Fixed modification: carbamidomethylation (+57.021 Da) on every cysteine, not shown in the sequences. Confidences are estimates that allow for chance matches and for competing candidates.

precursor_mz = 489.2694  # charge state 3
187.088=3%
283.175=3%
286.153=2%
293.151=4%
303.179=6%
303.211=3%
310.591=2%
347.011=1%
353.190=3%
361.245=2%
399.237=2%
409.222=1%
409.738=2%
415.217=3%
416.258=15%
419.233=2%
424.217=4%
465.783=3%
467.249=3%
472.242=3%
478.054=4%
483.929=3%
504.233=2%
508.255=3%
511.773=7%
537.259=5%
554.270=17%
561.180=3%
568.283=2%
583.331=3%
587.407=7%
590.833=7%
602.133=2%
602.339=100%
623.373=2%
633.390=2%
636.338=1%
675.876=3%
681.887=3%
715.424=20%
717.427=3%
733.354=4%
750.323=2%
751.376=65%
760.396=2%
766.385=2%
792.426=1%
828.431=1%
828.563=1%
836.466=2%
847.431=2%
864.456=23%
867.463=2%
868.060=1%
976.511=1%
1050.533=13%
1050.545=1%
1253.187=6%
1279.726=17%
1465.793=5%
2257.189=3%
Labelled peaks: 303.179 [y2 +QR] | 416.258 [y3 +L] | 602.339 [y4 +W] | 715.424 [y5 +L] | 590.833 [y8++ +HNK[hydroxyisobutyryl]] | 1279.726 [y9 +V] | 675.876 [y10++ +A] | 751.376 [b6] | 864.456 [b7 +L] | 1050.533 [b8 +W] | 286.153 [y2-NH3] | 399.237 [y3-NH3] | 733.354 [b6-H2O] | 847.431 [b7-NH3] | 424.217 [b7-NH3++] | 836.466 [a7] | 1465.793 [prec]
Top hit: DAVHNK[hydroxyisobutyryl]LWLQR - probable
Modifications: hydroxyisobutyrylation on K6; Elemental formula: C66H104N20O18; Monoisotopic mass: 1464.7837 Da; Intensity explained: 69%; Bonds covered: 7 of 10; Precursor neutral mass: 1464.786 Da; Order not fixed by the main ion series: H4-K6, Q10-R11

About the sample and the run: The material is from Mus musculus. Recorded for this sample: material: kidney. The proteins were cleaved with trypsin. Instrument: timsTOF Pro. Note that fragments of known charge are reported as if singly charged.